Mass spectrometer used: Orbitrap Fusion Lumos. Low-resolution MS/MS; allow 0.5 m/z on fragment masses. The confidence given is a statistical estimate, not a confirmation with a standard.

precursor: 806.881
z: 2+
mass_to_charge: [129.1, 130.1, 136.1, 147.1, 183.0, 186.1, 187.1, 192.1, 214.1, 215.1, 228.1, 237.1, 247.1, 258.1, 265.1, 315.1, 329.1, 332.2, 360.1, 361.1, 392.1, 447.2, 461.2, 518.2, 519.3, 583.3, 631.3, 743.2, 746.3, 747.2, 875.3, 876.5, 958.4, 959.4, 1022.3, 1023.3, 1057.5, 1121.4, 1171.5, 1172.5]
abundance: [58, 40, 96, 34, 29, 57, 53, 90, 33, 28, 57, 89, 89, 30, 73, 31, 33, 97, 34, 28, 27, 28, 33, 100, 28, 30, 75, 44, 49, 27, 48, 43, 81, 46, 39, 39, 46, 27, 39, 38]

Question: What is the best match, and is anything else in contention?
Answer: YTLNVM[Oxidation]EDLGEGQK (confident)

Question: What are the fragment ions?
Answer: {"518.2": "y5", "332.2": "y3", "247.1": "b2-H2O", "237.1": "a2", "631.3": "y6", "265.1": "b2", "746.3": "y7", "875.3": "y8", "1022.3": "y9", "147.1": "y1", "360.1": "b3-H2O", "461.2": "y4", "258.1": "y2-NH3", "519.3": "y5 M+1", "1121.4": "y10", "747.2": "y7 M+1"}

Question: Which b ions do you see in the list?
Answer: b2.